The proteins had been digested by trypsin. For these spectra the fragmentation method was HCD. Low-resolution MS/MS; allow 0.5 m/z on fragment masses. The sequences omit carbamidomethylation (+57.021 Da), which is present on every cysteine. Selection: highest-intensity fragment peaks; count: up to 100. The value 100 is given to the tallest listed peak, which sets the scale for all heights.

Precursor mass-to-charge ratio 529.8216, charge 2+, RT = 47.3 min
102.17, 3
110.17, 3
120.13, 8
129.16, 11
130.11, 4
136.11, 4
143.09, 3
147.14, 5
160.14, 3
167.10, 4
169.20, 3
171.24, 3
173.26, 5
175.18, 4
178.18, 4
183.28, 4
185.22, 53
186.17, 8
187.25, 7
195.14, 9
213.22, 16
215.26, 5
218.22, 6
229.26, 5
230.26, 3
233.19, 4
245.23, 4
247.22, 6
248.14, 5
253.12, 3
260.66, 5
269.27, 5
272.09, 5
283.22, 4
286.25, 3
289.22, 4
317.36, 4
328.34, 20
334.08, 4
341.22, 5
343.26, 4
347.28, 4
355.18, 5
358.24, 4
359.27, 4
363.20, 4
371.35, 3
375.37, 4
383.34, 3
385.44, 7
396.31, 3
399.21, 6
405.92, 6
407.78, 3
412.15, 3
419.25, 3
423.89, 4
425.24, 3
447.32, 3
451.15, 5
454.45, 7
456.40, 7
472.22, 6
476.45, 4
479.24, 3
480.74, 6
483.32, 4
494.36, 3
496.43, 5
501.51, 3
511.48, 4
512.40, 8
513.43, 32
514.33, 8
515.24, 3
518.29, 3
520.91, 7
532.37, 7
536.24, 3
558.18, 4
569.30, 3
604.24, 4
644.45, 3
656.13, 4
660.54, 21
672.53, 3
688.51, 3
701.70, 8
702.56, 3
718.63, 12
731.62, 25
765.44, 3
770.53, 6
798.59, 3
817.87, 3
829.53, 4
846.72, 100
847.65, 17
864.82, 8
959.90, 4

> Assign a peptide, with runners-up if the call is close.
VIDAFPIRK 0.99

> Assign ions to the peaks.
120.13,Imm-F
129.16,y1-18
147.14,y1
185.22,a2
195.14,b2-18
213.22,b2
328.34,b3
496.43,y4-17
513.43,y4
514.33,y4 isotope
660.54,y5
731.62,y6
829.53,y7-17
846.72,y7
847.65,y7 isotope